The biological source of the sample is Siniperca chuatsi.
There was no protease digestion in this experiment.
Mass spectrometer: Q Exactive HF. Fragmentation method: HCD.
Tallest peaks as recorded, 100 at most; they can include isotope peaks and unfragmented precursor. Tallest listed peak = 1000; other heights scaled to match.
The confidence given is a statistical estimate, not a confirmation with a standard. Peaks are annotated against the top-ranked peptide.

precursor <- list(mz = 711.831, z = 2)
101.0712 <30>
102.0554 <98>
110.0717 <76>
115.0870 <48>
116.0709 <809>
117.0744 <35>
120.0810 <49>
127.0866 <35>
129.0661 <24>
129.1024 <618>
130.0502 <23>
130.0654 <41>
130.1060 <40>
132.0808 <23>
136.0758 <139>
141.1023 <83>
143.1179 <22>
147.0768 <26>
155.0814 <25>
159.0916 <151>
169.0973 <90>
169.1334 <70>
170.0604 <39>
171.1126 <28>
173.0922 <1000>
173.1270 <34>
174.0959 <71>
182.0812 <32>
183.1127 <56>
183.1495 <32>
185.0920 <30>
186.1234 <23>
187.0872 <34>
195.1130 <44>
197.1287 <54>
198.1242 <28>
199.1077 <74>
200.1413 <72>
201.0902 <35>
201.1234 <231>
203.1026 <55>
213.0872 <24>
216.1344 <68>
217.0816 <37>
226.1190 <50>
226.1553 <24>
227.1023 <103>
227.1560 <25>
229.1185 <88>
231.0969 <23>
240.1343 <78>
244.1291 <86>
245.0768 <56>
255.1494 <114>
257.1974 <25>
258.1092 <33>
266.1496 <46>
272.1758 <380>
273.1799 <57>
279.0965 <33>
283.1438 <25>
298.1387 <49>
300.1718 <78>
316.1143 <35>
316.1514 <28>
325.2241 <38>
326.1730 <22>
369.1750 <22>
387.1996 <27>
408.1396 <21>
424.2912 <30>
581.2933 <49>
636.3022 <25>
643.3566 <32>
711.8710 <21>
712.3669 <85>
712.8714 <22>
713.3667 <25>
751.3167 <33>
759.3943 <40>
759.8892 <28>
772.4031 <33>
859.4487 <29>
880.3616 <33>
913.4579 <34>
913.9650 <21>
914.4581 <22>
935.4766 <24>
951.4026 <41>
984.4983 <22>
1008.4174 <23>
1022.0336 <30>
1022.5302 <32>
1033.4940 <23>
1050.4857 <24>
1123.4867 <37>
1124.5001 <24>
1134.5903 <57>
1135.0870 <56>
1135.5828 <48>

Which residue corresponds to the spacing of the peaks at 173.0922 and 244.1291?
Spacing 71.0369 -> alanine (A), residue mass 71.0371.

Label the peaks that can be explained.
y1 +P	116.0709
y2 +G	173.0922
y3 +A	244.1291
y10	1123.4867
b2 +WI	300.1718
b3 +S	387.1996
b5 +KQ	643.3566
b6 +E	772.4031
b7 +Y	935.4766
b8 +D	1050.4857
y2-H2O	155.0814
y3-H2O	226.1190
a2	272.1758
int. AG	129.0661
int. IS-CO	173.1270
int. IS-H2O	183.1127
int. SK-H2O	198.1242
int. IS	201.1234
int. SK	216.1344
int. DE-CO	217.0816
int. DE	245.0768
int. QE	258.1092
int. YD	279.0965
int. DEA	316.1143
int. EYD	408.1396
imm Q	101.0712
imm E	102.0554
imm Y	136.0758
imm W	159.0916
y1 isotope	117.0744
y2 isotope	174.0959
a2 isotope	273.1799

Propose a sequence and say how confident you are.
WISKQEYDEAGP [99%]

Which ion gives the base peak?
The ion y2 gives the peak at m/z 173.0922; it corresponds to the last 2 residues (GP), charge 1+.

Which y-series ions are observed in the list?
y1, y2, y3 and y10.

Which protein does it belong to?
Skeletal muscle alpha-actin (Q6TKP3), residues 358 to 369.